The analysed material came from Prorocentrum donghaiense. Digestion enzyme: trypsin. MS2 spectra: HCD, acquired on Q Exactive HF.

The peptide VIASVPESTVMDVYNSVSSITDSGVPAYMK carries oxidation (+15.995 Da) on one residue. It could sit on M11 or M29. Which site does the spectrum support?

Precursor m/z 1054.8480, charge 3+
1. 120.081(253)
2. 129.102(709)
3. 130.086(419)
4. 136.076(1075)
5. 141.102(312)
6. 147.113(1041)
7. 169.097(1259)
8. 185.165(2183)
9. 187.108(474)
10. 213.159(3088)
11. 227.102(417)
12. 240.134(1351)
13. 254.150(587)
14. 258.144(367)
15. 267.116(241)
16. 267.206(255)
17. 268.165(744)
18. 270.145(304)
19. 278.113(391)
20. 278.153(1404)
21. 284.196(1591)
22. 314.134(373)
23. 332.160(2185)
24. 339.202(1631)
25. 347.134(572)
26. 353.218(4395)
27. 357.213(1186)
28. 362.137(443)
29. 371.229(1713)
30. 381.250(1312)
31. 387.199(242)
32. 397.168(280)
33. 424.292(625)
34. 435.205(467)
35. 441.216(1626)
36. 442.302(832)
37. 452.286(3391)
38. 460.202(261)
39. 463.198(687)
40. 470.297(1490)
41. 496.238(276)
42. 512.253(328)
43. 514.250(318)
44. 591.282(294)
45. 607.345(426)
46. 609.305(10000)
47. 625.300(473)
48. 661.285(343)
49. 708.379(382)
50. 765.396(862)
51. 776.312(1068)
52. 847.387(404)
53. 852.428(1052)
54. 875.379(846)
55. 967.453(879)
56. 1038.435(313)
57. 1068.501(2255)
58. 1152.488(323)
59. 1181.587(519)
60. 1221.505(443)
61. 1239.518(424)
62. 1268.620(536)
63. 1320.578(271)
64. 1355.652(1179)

The evidence from y3 at 441.216, y5 at 609.305 and y10 at 1068.501 fits M11 and not M29. Result: site M11, VIASVPESTVM[Oxidation]DVYNSVSSITDSGVPAYMK.

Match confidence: near certain
Annotated peaks:
- y1, 147.113
- y2, 278.153
- y3, 441.216
- y4, 512.253
- y5, 609.305
- y6, 708.379
- y7, 765.396
- y8, 852.428
- y9, 967.453
- y10, 1068.501
- y11, 1181.587
- y12, 1268.620
- y13, 1355.652
- b2, 213.159
- b3, 284.196
- b4, 371.229
- b5, 470.297
- y1-H2O, 129.102
- y1-NH3, 130.086
- b4-H2O, 353.218
- b5-H2O, 452.286
- a2, 185.165
- a5, 442.302
- internal-PA-CO, 141.102
- internal-PA, 169.097
- internal-SV, 187.108
- internal-PE, 227.102
- internal-ASV-H2O, 240.134
- internal-GVP, 254.150
- internal-ASV, 258.144
- internal-VPA, 268.165
- internal-YN, 278.113
- internal-PES, 314.134
- internal-PAY, 332.160
- internal-VM[Oxidation]D, 362.137
- internal-PAYM, 463.198
- internal-PESTV, 514.250
- internal-PESTVM[Oxidation], 661.285
- Y immonium, 136.076